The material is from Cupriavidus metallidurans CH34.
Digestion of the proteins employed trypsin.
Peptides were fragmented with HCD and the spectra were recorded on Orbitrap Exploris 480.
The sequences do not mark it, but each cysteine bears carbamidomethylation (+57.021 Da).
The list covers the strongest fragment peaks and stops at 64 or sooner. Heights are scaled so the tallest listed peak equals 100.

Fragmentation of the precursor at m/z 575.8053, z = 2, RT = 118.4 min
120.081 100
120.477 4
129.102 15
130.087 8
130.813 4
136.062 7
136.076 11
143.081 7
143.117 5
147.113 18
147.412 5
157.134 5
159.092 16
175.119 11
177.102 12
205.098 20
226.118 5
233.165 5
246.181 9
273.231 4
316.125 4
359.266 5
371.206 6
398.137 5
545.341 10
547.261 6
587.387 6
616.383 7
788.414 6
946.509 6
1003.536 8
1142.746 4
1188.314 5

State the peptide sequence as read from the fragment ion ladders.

Neutral precursor mass: 1149.596 Da, from m/z 575.8053 at charge 2+.

y-ion ladder, read starting at the C-terminus, from H2O plus a proton (19.018):
y1 147.113: +128.095 = K
y2 246.181: +99.068 = V
y3 359.266: +113.085 = L/I
y4 545.341: +186.075 = W
y5 616.383: +71.042 = A
y? 946.509: +330.126 = an unresolved gap
y? 1003.536: +57.027 = G
Beyond the last y ion, up to the whole peptide (MH+): 147.07 = F

So far the sequence reads FG[330.126 Da]AWLVK, with masses in place of the unread parts. I and L are not distinguished.

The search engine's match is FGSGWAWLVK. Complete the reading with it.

The gap of 330.126 is SGW, calculated 330.133.
The whole peptide comes to 1149.597 Da, against 1149.596 measured.

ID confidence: 0.99
Annotated peaks:
- 147.113: y1+
- 246.181: y2+
- 359.266: y3+
- 545.341: y4+
- 616.383: y5+
- 946.509: y8+
- 1003.536: y9+
- 205.098: b2+
- 129.102: y1-H2O+
- 130.087: y1-NH3+
- 177.102: a2+
- 371.206: internal-AWL
- 120.081: immonium F
- 159.092: immonium W